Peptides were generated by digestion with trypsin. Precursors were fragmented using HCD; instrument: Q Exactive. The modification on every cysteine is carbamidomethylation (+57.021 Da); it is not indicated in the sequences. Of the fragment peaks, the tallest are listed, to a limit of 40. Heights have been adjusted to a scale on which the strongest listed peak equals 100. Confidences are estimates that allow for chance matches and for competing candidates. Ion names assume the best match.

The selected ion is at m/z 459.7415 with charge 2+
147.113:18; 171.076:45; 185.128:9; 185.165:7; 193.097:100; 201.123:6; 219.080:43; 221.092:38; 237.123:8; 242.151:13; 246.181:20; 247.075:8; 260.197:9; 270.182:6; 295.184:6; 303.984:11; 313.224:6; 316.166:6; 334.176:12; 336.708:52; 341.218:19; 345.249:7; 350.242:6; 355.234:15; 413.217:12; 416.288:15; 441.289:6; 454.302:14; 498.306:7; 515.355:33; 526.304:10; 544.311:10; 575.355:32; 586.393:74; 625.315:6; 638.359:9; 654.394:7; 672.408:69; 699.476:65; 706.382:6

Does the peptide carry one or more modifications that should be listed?
No, there is none to report.

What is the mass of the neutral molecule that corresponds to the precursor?
917.468 Da = 2 × (m/z − 1.00728).

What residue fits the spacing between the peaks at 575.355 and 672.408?
The two peaks differ by 97.053; this matches proline (P), residue mass 97.053.

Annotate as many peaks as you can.
147.113 y1+, 260.197 y2+, 575.355 y5+, 672.408 y6+, 336.708 y6++, 247.075 b2+, 219.080 a2+, 316.166 internal PAF, 413.217 internal PPAF, 526.304 internal PPAFI

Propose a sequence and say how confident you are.
DMPPAFIK (0.98)
Probable co-eluting peptide: GYLAVAVVK, 2+, precursor 460.28. Ions: 221.092 b2+, 246.181 y2+, 334.176 b3+, 345.249 y3+, 416.288 y4+, 515.355 y5+, 586.393 y6+, 699.476 y7+